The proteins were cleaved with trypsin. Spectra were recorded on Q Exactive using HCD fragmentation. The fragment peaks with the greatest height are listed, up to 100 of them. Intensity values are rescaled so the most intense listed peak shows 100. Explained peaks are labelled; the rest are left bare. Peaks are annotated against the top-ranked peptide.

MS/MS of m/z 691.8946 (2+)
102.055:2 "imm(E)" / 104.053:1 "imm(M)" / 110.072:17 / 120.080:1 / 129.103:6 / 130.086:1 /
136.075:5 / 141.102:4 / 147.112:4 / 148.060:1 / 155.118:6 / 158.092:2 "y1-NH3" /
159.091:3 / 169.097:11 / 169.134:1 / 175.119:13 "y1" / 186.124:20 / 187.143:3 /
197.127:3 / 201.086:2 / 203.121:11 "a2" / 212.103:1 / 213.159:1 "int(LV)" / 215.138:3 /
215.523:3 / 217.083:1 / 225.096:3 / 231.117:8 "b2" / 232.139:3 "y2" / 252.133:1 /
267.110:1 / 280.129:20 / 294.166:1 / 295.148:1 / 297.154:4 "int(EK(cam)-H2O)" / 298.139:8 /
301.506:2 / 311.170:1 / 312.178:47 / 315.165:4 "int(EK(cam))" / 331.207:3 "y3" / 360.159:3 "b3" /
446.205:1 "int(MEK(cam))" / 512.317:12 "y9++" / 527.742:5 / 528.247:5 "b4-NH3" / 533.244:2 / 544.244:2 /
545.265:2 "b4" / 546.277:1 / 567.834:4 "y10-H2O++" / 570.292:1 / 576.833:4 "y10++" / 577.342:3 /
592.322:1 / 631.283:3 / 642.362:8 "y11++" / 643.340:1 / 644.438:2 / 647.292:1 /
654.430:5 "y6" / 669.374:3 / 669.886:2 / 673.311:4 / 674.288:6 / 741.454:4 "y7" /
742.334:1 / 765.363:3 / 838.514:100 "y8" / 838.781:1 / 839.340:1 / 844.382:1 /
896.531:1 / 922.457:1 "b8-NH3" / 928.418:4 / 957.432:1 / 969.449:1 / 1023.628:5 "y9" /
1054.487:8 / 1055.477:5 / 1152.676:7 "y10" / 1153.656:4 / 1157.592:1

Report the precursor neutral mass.
Subtract 1.00728 from the m/z and multiply the result by 2: 1381.775 Da.

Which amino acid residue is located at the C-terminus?
That is arginine (R).

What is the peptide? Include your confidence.
VMEK(cam)PSPLLVGR (fairly high, 90%)

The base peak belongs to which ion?
m/z 838.514 is labelled y8, which refers to the last 8 residues (PSPLLVGR), charge 1+.

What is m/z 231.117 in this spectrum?
m/z 231.117, ion b2, the first 2 residues (VM), charge 1+.

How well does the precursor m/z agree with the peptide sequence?
The mass error is -0.4 ppm, as the calculated m/z is 691.8949.

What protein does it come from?
Ras GTPase-activating protein-binding protein 1 (G3BP1, Q13283, Homo sapiens), residues 2 to 13 (not unique: other genes encoding it, 19).